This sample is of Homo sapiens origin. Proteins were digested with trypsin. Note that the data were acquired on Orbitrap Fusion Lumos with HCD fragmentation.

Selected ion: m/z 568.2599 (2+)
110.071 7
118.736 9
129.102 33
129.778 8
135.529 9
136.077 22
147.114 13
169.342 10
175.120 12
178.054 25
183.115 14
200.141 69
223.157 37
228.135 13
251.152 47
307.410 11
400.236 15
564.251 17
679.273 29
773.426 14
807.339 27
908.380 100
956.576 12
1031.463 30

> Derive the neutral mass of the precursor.
Take the m/z, subtract 1.00728, multiply what remains by 2, and you get 1134.505 Da.

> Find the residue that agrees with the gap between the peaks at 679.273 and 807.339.
Gap: 128.066 | Match: glutamine (Q) | Residue mass: 128.059

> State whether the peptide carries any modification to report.
Yes. What should be reported: deamidation on Q8.

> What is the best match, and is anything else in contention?
NLTQDEMQ(deam)R
Confidence: fairly high, 95%

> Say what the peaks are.
175.120 y1+; 564.251 y4+; 679.273 y5+; 807.339 y6+; 908.380 y7+; 228.135 b2+; 200.141 a2+

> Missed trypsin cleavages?
It has none.

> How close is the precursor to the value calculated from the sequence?
Computed m/z 568.2560, giving +6.8 ppm error.

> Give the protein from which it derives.
Eukaryotic translation initiation factor 3 subunit A (EIF3A, Q14152), residues 309 to 317.